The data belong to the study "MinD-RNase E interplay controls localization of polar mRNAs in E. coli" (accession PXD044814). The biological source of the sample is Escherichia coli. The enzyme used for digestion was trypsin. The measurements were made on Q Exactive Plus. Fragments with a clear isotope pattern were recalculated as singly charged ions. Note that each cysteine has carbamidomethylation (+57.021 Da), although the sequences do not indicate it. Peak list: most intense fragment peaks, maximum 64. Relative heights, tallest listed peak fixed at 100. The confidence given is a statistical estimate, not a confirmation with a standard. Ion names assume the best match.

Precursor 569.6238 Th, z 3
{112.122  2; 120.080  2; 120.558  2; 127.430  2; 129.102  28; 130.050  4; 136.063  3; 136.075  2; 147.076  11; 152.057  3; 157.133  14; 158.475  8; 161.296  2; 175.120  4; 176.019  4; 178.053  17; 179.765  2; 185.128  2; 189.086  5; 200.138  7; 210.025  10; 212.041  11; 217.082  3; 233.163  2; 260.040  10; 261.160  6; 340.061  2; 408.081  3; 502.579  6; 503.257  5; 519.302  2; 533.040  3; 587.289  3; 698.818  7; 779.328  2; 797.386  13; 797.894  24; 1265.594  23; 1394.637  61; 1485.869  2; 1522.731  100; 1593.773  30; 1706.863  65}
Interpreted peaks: y(1) +R = 175.120, y(8)(2+) = 503.257, y(10) +EM = 1265.594, y(11) +E = 1394.637, y(12) +K = 1522.731, y(13) +A = 1593.773, y(13)(2+) = 797.386, b(2) +IA = 185.128, a(2) = 157.133, p = 1706.863, int AK = 200.138, y(13)(2+) iso1 = 797.894
First choice: IAKEEMATEMERLR [very likely, 90%]
Molecular formula: C70H123N21O24S2
Precursor error: +0.3 ppm
Intensity explained: 67%
Bond coverage: 6 of 13
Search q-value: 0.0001
Source protein: Cysteine desulfurase IscS (iscS, P0A6B9)
Location: 258-271
Order not fixed by the main ion series: E5-M6, A7-L13